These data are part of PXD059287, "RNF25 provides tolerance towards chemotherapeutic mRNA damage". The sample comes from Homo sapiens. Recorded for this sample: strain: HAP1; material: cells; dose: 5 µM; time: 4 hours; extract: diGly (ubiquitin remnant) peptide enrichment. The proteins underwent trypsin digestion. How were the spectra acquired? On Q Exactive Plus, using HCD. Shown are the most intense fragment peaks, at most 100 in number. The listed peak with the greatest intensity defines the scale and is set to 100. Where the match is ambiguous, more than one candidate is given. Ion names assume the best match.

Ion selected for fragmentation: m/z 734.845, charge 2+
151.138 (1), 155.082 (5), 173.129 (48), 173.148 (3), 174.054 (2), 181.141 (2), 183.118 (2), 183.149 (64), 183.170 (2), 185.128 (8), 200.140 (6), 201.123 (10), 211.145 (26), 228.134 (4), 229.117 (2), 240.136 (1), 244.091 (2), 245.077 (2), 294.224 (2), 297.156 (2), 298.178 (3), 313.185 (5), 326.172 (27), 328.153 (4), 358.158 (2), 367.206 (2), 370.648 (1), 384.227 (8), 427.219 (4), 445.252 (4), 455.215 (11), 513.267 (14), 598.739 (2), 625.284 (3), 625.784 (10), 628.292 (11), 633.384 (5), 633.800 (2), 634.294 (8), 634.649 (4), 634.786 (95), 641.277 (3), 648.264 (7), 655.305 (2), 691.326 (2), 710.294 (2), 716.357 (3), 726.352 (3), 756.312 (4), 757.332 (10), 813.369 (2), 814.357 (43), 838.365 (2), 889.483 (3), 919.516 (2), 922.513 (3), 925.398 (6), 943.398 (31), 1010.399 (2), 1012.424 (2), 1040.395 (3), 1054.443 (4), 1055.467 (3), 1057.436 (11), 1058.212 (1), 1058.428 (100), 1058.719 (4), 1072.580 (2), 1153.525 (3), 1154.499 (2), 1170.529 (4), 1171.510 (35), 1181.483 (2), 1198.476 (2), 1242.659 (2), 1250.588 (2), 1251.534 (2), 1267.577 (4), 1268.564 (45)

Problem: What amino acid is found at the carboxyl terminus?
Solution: Arginine [R].

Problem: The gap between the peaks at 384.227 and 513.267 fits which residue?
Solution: Between the peaks lies a gap of 129.040, matching glutamate (E), for which the residue mass is 129.043.

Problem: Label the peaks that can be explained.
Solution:
185.128	y1+
313.185	y2+
384.227	y3+
513.267	y4+
628.292	y5+
757.332	y6+
814.357	y7+
943.398	y8+
1058.428	y9+
1171.510	y10+
1268.564	y11+
634.786	y11++
691.326	y12++
201.123	b2+
298.178	b3+
925.398	y8-H2O+
1251.534	y11-NH3+
625.784	y11-H2O++
173.129	a2+
183.149	int. IP-CO
211.145	int. IP
229.117	int. LD
245.077	int. DE
326.172	int. PLD
455.215	int. PLDE
641.277	int. PLDEGE

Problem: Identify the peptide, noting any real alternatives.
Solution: SIPLDEGEDEAQR[+10.0083] [near certain]